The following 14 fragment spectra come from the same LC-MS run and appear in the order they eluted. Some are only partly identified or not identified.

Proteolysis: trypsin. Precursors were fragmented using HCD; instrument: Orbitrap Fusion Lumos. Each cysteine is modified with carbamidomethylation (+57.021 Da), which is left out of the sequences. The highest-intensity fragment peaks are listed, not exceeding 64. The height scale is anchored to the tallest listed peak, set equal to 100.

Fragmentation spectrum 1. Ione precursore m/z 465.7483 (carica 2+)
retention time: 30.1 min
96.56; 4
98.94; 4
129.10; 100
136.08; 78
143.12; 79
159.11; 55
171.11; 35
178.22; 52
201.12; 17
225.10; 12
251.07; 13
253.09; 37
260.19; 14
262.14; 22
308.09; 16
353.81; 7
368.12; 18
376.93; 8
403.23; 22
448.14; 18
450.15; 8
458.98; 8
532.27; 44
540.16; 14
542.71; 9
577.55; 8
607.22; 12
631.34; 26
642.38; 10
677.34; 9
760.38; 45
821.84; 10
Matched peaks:
a2	143.12
b2	171.11
y3	403.23
y4	532.27
y5	631.34
y6	760.38
Best match: GLEVEIDR (confidence 98%)
Modifications: none; Precursor mass error: +0.3 ppm; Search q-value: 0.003

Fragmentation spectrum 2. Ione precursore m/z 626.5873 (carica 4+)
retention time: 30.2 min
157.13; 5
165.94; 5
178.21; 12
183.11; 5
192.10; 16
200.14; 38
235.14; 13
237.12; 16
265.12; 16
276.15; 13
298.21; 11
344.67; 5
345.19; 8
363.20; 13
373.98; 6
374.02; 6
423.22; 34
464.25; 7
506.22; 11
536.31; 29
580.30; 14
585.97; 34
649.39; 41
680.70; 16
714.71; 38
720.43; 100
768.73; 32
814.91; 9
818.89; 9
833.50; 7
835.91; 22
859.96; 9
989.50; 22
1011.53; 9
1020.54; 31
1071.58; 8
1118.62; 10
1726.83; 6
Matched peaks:
b2-NH3	183.11
b2	200.14
internal YT-CO	237.12
internal YT	265.12
y2	276.15
internal IAL	298.21
b3-H2O	345.19
b3	363.20
y3	423.22
b4	464.25
y4	536.31
y5	649.39
y18^3	680.70
y6	720.43
y20^3	768.73
y7	833.50
b15^2	835.91
y18-H2O^2	1011.53
y18^2	1020.54
y10	1118.62
Best match: AKYTGTEQQHLKGNNIALIFEK (confidence 90%)
Modifications: none; Precursor mass error: -1.2 ppm; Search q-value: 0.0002

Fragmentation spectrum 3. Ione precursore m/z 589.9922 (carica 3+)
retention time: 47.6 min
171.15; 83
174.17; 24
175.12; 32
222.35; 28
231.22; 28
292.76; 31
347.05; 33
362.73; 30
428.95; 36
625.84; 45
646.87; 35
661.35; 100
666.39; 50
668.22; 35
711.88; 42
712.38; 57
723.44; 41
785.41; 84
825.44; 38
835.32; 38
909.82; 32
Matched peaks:
a2	171.15
y1	175.12
y11^2	625.84
y12^2	661.35
y5	666.39
y13^2	711.88
y13^2 isotope	712.38
y14^2	785.41
Best match: VVFTAADADVIKTYVR (confidence 90%)
Modifications: none; Precursor mass error: -1.1 ppm; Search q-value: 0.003

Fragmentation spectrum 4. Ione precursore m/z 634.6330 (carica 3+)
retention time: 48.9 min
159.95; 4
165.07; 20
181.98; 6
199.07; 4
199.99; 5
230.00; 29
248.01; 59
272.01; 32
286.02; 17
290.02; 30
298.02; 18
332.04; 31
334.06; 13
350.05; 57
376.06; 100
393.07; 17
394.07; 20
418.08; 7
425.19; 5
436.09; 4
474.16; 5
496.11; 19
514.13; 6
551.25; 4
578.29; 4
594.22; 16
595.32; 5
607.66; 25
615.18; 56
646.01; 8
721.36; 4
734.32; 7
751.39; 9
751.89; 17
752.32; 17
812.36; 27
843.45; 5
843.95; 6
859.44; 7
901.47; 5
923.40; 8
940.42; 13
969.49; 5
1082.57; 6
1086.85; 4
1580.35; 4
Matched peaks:
b7^2	425.19
y4	551.25
b6-H2O	734.32
b6	752.32
y6	812.36
y7-NH3	923.40
y7	940.42
Best match: TKEFDMPLQFNNFRD (confidence 90%)
Modifications: none; Precursor mass error: -0.3 ppm; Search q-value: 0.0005

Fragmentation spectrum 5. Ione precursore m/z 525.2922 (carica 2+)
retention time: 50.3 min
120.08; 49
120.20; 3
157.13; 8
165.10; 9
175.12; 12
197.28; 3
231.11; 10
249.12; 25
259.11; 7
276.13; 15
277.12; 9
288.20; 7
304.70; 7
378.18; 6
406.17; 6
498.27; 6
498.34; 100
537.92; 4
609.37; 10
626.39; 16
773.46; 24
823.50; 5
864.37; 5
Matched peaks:
imm. F	120.08
y1	175.12
a2	249.12
b2-H2O	259.11
internal FQ	276.13
b2	277.12
y2	288.20
b3-H2O	406.17
y4	498.34
y5-NH3	609.37
y5	626.39
y6	773.46
Best match: EFFQPLLR (confidence 99%)
Modifications: none; Precursor mass error: -0.7 ppm; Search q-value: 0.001

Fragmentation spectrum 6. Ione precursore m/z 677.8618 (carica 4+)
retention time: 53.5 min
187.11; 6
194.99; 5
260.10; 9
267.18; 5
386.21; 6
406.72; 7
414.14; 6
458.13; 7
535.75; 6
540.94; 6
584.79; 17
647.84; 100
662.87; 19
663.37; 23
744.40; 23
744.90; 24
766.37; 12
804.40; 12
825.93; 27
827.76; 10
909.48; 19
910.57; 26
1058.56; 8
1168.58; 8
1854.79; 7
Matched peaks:
b7^2	406.72
y12^2	662.87
y12^2 isotope	663.37
y13^2	744.40
y13^2 isotope	744.90
y14^2	825.93
y8	910.57
b9	1058.56
Best match: LKQNNVDFVYYGGYHPELGLILR (confidence 60%)

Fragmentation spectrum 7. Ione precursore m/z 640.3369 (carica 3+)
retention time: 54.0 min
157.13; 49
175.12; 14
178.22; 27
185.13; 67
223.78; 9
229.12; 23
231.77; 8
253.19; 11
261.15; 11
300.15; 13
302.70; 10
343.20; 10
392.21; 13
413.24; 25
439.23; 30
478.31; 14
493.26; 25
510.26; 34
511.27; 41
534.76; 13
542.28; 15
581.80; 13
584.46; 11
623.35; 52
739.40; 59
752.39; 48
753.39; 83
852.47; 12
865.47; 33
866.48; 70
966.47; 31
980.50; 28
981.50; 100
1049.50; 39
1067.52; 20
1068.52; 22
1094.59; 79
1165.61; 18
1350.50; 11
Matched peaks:
a2	157.13
b2	185.13
y4	392.21
y5	493.26
b11-H2O^2	581.80
y7	739.40
y8	852.47
b9	966.47
b10-H2O	1049.50
b10	1067.52
b10 isotope	1068.52
Best match: ALALHMDVDTLVFTGSTK (confidence 90%)
Modifications: none; Precursor mass error: +1.0 ppm; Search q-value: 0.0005
Likely interfering peptide: LALDLEIATYR, 2+, precursor 639.36. Ions: y1 175.12, b4 413.24, y3 439.23, y4 510.26, y5 623.35, y6 752.39, y7 865.47, y8 980.50

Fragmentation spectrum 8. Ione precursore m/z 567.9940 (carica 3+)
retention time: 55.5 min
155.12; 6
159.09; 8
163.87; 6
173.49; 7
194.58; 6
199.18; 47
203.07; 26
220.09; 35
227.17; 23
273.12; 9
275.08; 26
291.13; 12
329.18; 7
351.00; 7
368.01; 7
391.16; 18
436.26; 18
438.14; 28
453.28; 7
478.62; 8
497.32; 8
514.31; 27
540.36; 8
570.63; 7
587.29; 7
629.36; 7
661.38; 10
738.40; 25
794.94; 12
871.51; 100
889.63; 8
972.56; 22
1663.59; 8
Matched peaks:
a2	199.18
b2	227.17
internal NLT	329.18
internal FEN	391.16
y7^2	436.26
y4	514.31
y5	661.38
y12^2	738.40
y13^2	794.94
y7	871.51
y8	972.56
Best match: ILFENLTPLFPNKR (confidence 90%)
Modifications: none; Precursor mass error: -0.7 ppm; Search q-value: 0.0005

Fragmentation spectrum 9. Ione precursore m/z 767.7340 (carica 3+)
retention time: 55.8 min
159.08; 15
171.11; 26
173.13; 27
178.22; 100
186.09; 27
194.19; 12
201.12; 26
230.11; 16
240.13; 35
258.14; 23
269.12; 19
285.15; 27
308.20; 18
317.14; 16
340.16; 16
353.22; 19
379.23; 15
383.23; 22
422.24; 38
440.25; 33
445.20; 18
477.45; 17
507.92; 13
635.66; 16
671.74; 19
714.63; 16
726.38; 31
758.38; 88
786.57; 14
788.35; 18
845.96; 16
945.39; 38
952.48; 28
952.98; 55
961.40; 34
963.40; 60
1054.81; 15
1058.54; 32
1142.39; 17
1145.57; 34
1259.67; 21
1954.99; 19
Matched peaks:
b2	186.09
y2-NH3	201.12
b3	285.15
b16^2	845.96
y17^2	952.48
y17^2 isotope	952.98
y19^2	1058.54
Best match: GQVLPPIALGTPHVFYDYDAK (confidence 60%)

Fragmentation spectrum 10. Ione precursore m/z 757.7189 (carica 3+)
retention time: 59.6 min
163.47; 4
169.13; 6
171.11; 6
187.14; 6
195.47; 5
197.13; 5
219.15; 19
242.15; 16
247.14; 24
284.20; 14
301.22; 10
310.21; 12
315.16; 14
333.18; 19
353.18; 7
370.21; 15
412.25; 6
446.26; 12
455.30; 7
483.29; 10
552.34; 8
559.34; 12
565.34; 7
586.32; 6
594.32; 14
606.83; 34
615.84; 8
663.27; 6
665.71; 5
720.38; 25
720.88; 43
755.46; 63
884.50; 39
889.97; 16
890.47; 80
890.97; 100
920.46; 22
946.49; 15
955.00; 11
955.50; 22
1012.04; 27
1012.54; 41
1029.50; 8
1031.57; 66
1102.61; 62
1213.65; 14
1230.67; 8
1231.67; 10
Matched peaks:
b2	171.11
y3-H2O	315.16
y3	333.18
y4	446.26
b11-H2O^2	606.83
b11^2	615.84
b9	946.49
b10	1102.61
b11-NH3	1213.65
b11	1230.67
b11 isotope	1231.67
Best match: VAEIAGEYLRKGSQCYIEGK (confidence 90%)
Modifications: only the fixed ones; Precursor mass error: -0.7 ppm; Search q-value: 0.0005

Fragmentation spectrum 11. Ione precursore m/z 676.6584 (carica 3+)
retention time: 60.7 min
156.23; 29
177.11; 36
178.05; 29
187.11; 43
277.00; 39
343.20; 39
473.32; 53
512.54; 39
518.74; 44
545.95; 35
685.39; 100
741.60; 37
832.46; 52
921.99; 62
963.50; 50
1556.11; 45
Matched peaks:
y6^2	343.20
y4	473.32
y6	685.39
y7	832.46
y8	963.50
Best match: CEEDVLTFAMFPDIGRK (confidence 90%)
Modifications: only the fixed ones; Precursor mass error: +2.0 ppm; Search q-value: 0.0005

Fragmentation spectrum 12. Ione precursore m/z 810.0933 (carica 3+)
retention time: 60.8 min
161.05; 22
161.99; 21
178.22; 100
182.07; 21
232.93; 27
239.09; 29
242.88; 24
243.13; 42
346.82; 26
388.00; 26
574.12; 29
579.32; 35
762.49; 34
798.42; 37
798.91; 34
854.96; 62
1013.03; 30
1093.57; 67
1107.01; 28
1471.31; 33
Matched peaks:
b2	243.13
y4	579.32
y13^2	798.42
y14^2	854.96
y18^2	1093.57
Best match: LEYNSLLYVPARAPFDLYQR (confidence 60%)

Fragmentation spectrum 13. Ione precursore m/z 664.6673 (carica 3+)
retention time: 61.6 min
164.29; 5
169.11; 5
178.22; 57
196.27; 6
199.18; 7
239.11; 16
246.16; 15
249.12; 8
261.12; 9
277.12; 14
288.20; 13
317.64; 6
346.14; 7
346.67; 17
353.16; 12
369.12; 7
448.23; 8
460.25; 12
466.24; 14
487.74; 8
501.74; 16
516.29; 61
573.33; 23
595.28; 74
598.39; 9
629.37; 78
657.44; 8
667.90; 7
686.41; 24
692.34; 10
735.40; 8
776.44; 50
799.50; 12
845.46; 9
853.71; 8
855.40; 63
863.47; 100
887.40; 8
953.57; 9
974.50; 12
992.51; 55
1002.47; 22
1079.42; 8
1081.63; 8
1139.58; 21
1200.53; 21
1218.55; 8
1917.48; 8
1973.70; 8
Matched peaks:
y2	246.16
y4	460.25
y5	573.33
y6	686.41
y7	799.50
y10-NH3	1081.63
Best match: NMATGASTCDLAIILVDAR (confidence 90%)
Modifications: only the fixed ones; Precursor mass error: -0.8 ppm; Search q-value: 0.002
Likely interfering peptide: THNLEPYFESFINNLR, 3+, precursor 665.33. Ions: b2 239.11, y2 288.20, b3 353.16, b4 466.24, y4 516.29, b5 595.28, y5 629.37, b6 692.34, y6 776.44, b7 855.40, y7 863.47, y8 992.51, b8 1002.47, y9 1139.58

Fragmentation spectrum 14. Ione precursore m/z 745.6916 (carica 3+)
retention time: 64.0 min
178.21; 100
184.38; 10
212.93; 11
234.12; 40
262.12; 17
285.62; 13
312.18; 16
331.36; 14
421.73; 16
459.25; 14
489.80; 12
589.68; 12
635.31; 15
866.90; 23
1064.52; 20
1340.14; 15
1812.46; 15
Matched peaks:
a2	234.12
b2	262.12
y2	312.18
y3	459.25
y14^2	866.90
y8	1064.52
Best match: NFLQYVDSGFYNNTIFHR (confidence 90%)
Modifications: none; Precursor mass error: -0.7 ppm; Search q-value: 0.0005